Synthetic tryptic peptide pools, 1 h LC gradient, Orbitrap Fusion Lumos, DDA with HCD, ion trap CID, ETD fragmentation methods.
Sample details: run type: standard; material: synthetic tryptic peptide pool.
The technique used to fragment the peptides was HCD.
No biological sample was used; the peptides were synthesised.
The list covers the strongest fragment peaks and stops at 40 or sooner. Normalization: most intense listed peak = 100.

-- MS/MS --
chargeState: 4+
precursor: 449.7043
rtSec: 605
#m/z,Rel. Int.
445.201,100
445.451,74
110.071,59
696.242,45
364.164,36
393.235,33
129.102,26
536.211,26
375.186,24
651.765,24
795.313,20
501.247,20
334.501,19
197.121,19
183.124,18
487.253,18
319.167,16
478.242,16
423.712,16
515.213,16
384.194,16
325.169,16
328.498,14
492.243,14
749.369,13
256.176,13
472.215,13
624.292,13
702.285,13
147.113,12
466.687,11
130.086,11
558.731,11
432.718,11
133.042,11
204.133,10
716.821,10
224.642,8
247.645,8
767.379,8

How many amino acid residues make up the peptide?
16 residues long.

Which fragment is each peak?
110.071 = H immonium | 129.102 = y1-18 | 130.086 = y1-17 | 133.042 = C(cam) immonium | 147.113 = y1 | 197.121 = b3^2 | 204.133 = y2 | 247.645 = b4^2 | 256.176 = b2 | 334.501 = b9^3 | 364.164 = y3 | 375.186 = b7-18^2 | 384.194 = b7^2 | 393.235 = b3 | 423.712 = b8-18^2 | 432.718 = b8^2 | 445.201 = parent-18^4 | 445.451 = parent-17^4 | 466.687 = y8^2 | 492.243 = b9-18^2 | 501.247 = b9^2 | 515.213 = y9^2 | 536.211 = y5 | 558.731 = y10^2 | 651.765 = y12^2 | 696.242 = y6 | 702.285 = y13^2 | 716.821 = b13^2 | 749.369 = b7-18 | 767.379 = b7 | 795.313 = y7

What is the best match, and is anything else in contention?
RVHTGESPHVC(cam)GDC(cam)GK (almost certain, 99%)

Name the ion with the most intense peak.
Ion parent-18^4 is the peak at m/z 445.201: the whole peptide after loss of water.

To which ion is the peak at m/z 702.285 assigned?
At m/z 702.285 the ion is y13^2, which denotes the last 13 residues (TGESPHVCGDCGK), charge 2+.